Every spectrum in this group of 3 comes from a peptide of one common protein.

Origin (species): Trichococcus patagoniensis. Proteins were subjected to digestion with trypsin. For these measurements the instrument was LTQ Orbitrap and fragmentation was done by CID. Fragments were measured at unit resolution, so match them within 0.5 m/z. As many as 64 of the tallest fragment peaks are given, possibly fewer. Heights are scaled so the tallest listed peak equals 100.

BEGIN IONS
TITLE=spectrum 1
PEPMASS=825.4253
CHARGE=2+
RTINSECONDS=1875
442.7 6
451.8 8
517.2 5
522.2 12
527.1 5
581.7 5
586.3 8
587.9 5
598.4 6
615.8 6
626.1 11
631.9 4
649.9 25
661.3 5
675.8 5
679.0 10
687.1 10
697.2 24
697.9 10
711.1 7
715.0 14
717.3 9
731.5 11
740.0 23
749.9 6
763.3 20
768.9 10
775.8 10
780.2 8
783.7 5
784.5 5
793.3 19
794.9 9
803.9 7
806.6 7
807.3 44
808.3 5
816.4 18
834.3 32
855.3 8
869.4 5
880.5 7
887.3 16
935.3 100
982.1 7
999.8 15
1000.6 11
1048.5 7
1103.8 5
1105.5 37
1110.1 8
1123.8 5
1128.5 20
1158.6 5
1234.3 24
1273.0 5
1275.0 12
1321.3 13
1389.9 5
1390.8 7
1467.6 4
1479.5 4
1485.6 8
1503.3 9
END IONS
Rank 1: VAGTSEGITALQM(ox)DIK, 0.99
Assignments: [(517.2, "a6"), (522.2, "y4"), (527.1, "b6-H2O"), (661.3, "y12²⁺"), (697.2, "b8-H2O"), (763.3, "y6"), (775.8, "y15²⁺"), (834.3, "y7"), (869.4, "b10-H2O"), (887.3, "b10"), (935.3, "y8"), (1000.6, "b11"), (1048.5, "y9"), (1105.5, "y10"), (1128.5, "b12"), (1234.3, "y11"), (1485.6, "b15-H2O")]

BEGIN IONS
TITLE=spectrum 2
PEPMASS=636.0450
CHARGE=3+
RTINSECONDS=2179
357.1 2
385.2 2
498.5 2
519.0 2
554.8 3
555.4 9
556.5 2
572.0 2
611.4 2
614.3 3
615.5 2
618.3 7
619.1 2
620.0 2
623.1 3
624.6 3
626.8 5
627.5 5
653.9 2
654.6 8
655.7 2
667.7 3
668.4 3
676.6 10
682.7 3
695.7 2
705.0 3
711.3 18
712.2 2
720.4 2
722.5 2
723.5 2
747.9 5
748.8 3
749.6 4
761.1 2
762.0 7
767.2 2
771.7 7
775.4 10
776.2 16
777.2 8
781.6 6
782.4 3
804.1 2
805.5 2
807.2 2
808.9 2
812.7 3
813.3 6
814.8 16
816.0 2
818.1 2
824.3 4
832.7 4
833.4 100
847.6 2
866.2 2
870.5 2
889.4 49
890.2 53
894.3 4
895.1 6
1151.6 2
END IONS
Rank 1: KIDEIRPLASEVGLLPR, 0.99
Assignments: [(357.1, "b3"), (555.4, "y5"), (556.5, "y5+i"), (676.6, "b12²⁺"), (705.0, "b13²⁺"), (711.3, "y13²⁺"), (775.4, "y14²⁺"), (818.1, "b15²⁺"), (833.4, "y15²⁺"), (889.4, "y16²⁺")]

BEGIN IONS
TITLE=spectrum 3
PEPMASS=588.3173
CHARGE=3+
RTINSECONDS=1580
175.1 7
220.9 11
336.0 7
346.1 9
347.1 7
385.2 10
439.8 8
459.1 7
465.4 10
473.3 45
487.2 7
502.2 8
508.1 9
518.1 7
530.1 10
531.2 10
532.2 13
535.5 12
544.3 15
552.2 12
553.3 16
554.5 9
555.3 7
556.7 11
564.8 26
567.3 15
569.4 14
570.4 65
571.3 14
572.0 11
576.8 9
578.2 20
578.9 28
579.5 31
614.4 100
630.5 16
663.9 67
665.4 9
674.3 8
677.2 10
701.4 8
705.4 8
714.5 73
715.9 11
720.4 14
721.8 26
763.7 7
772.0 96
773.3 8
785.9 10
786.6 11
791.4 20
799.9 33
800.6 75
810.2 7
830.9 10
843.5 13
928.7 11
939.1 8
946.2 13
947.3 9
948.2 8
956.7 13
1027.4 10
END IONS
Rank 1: YGDTVVLTAAVGSREPK, 0.99
Assignments: [(220.9, "b2"), (336.0, "b3"), (487.2, "b10-H2O²⁺"), (518.1, "b5-H2O"), (564.8, "y11²⁺"), (614.4, "y12²⁺"), (663.9, "y13²⁺"), (714.5, "y14²⁺"), (720.4, "a7"), (772.0, "y15²⁺"), (800.6, "y16²⁺"), (843.5, "y8")]

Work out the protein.
Polyribonucleotide nucleotidyltransferase (pnp, A0A2T5IRH4).

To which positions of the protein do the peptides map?
YGDTVVLTAAVGSREPK (35-51), KIDEIRPLASEVGLLPR (324-340), VAGTSEGITALQMDIK (499-514).

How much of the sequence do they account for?
A total of 50 of 702 residues (7%).